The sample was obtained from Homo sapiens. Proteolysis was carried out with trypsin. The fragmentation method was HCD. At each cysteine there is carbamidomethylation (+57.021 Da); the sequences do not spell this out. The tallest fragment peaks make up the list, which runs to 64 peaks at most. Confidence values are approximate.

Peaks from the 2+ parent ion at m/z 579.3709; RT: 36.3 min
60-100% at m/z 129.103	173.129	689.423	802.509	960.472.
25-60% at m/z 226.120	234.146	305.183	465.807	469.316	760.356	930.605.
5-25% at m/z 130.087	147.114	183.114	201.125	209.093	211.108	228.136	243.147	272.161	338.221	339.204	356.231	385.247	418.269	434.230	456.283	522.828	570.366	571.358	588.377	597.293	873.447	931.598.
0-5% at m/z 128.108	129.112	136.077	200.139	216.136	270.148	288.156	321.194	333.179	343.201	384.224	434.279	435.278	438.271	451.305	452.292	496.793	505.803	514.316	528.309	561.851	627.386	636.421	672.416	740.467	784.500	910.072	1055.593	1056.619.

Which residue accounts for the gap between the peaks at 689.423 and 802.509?
They sit 113.086 apart, and that matches leucine or isoleucine (L/I) (residue mass 113.084).

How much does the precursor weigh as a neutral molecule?
By the relation M = (m/z − 1.00728) × 2, M is 1156.727 Da.

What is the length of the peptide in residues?
A total of 11 residues.

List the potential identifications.
LNKITGLLASK (99%)

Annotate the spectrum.
y1 at 147.11; y2 at 234.15; y3 at 305.18; y4 at 418.27; y6 at 588.38; y7 at 689.42; y8 at 802.51; y9 at 930.61; y9(2+) at 465.81; y10(2+) at 522.83; b2 at 228.14; b3 at 356.23; b4 at 469.32; b5 at 570.37; b6 at 627.39; b7 at 740.47; y1-H2O at 129.10; y1-NH3 at 130.09; y2-H2O at 216.14; y3-NH3 at 288.16; y8-H2O at 784.50; y10-NH3(2+) at 514.32; b2-NH3 at 211.11; b3-H2O at 338.22; b3-NH3 at 339.20; b4-H2O at 451.31; b4-NH3 at 452.29; a2 at 200.14; int. NK at 243.15; int. ITG at 272.16; int. ITGL at 385.25

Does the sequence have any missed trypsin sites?
1 missed, following K3.

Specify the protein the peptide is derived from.
PHD finger protein 20-like protein 1 (PHF20L1, A8MW92), residues 278 to 288.

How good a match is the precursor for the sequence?
The calculated m/z is 579.3663, so the error is +8.0 ppm.

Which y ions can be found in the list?
y1, y2, y3, y4, y6, y7, y8, y9 and y10.